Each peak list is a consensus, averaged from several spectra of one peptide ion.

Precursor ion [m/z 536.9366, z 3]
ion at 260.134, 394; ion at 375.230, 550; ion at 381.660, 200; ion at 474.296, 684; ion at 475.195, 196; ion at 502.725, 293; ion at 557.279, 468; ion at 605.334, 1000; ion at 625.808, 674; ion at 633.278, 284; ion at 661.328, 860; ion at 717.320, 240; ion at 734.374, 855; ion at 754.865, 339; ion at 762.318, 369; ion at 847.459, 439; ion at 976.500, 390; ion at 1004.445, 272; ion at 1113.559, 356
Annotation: {"260.134": "a2", "375.230": "y3", "381.660": "b6 2+", "474.296": "y4", "475.195": "internal AHHE", "502.725": "b8 2+", "557.279": "y9 2+", "605.334": "y5", "625.808": "y10 2+", "633.278": "b5", "661.328": "y11 2+", "734.374": "y6", "762.318": "b6", "847.459": "y7", "976.500": "y8", "1004.445": "b8", "1113.559": "y9"}
Suggested sequence: TWAHHELEMVLSR (99%)
PTMs: none; Calculated mass: 1607.7878 Da; Share of listed intensity explained: 93%; Backbone bonds with an ion: 9 of 12; Stretches of unproven order: T1-W2, L11-R13

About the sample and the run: Organism of origin: Zea mays. Fragmentation was done with CID.